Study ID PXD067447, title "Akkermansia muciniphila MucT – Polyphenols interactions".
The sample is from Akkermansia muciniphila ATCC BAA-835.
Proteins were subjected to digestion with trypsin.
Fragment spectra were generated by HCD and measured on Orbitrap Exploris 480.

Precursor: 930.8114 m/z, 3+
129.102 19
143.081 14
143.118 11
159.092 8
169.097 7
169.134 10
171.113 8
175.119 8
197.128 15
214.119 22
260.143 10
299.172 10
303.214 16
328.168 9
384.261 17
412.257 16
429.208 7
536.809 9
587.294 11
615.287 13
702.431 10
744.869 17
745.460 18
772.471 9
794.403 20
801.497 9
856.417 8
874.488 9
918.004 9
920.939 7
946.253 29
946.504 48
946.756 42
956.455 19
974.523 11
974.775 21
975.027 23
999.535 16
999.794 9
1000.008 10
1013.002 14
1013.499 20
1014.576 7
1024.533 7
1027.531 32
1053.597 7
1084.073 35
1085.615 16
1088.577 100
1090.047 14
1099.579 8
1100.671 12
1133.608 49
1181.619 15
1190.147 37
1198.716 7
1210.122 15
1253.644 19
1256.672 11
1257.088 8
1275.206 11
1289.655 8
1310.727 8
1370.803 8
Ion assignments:
ion	m/z
y2 +RK	303.214
y7	772.471
y9 +EL	1014.576
y10 +A	1085.615
y11 +I	1198.716
y19++	1088.577
y20++ +W	1181.619
y21++ +G	1210.122
y22++ +S	1253.644
b2 +AA	143.081
b3 +A	214.119
b6 +ASG	429.208
b7 +W	615.287
y1-H2O	129.102
a7	587.294
imm(W)	159.092
Candidates, best first:
1. AAAASGWPYEDLCEKIAELSLATPRK, 90%
Modifications: none | Monoisotopic mass: 2789.4058 Da | Mass error: +2.3 ppm | Explained intensity: 28% | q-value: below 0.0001 | Species: Akkermansia muciniphila | Observed mass: 2789.412 Da